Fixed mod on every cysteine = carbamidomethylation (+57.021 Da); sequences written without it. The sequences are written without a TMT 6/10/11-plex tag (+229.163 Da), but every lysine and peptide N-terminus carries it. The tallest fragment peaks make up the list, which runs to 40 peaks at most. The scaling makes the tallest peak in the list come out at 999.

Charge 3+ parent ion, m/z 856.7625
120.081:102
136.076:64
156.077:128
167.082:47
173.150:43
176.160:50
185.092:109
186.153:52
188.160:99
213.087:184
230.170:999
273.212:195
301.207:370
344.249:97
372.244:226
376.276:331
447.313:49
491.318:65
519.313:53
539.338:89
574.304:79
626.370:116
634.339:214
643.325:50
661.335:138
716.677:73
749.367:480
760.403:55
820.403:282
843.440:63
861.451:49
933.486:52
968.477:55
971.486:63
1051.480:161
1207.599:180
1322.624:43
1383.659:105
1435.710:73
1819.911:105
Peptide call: AAFDDAIAELDTLSEESYK and a sodium ion in place of a proton (+21.982 Da), position not fixed by the fragments, probability 0.90
Peak annotations: imm. F (120.081), imm. Y (136.076), whole tag (230.170), a1 (273.212), b1 (301.207), a2 (344.249), b2 (372.244), y1 (376.276), a3 (491.318), b3 (519.313), y2 (539.338), y3 (626.370), b4 (634.339), b5 (749.367), b6 (820.403), b7 (933.486), y6 (971.486), y9 (1322.624), b11 (1383.659), y10 (1435.710), y14 (1819.911)

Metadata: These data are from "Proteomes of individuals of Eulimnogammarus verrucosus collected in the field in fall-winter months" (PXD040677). The sample: organism: Eulimnogammarus verrucosus; material: whole body; setting: lake littoral, field collected. Cleavage enzyme: trypsin. Which instrument? Q Exactive HF. Multiply charged fragments may be listed at their singly charged m/z, since the data were charge-deconvoluted.